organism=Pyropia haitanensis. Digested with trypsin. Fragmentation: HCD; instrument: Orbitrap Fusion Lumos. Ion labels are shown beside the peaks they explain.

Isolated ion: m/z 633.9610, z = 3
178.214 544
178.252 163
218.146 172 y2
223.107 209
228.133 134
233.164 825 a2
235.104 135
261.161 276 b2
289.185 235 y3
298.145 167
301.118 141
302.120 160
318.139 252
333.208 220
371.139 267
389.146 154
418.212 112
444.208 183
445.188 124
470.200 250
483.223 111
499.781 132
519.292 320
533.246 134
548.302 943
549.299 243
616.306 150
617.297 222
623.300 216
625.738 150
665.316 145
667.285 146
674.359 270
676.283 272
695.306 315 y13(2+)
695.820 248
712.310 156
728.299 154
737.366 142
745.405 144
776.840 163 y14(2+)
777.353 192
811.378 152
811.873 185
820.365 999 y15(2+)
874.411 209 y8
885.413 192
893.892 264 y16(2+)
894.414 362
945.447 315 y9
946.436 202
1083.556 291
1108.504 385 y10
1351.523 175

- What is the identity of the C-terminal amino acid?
  It is lysine (K).

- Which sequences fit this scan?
  LFSYGSHYAHDFADAAK
P(correct): 0.99